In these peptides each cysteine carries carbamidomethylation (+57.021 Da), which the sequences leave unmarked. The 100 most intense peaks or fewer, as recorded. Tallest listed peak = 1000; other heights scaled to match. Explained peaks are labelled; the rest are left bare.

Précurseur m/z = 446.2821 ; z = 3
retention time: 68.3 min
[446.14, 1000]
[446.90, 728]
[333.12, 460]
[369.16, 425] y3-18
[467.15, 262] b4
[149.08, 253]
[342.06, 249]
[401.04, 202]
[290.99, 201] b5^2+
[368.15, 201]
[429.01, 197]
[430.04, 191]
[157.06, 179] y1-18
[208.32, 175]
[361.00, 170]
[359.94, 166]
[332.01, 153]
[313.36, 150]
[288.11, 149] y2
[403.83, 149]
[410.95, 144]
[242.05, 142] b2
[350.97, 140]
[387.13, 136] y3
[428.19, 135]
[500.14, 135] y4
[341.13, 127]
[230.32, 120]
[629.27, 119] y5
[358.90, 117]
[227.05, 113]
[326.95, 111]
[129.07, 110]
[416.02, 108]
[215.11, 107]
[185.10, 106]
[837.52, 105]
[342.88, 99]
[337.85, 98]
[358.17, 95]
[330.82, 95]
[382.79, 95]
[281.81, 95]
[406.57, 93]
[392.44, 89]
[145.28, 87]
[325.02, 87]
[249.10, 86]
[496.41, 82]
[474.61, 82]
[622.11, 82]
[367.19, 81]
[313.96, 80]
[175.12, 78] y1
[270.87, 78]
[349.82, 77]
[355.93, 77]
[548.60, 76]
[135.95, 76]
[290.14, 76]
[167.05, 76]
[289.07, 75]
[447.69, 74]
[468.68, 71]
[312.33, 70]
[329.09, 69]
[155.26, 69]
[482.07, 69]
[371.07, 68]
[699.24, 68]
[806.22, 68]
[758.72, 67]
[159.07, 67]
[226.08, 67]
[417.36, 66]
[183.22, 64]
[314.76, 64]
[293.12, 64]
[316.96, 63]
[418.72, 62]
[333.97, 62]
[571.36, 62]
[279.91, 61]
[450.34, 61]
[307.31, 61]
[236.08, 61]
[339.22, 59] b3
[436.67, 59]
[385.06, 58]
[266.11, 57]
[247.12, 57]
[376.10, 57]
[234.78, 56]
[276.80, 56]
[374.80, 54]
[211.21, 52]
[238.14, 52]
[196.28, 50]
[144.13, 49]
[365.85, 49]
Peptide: KLPQLQELVLR (98%)
Mods: none; Calculated mass: 1335.8238 Da; Error: +0.5 ppm

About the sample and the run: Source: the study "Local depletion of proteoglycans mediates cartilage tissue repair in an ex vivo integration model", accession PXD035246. Taxon: Sus scrofa domesticus. Explants homogenized in Tris with inhibitors, reduced with DTT, alkylated with iodoacetamide, GuHCl resuspension, trypsin digestion, C18 SPE; nanoLC on 50 cm EASY-Spray C18, 60 min gradient, Orbitrap Fusion Lumos DDA with CID ion-trap MS2. Experimental condition: material: articular cartilage explant; medium: SILAC DMEM with 10% dialyzed FBS, heavy arginine and lysine. The digestion used trypsin. Acquired on Orbitrap Fusion Lumos with HCD. Low-resolution MS/MS; allow 0.5 m/z on fragment masses.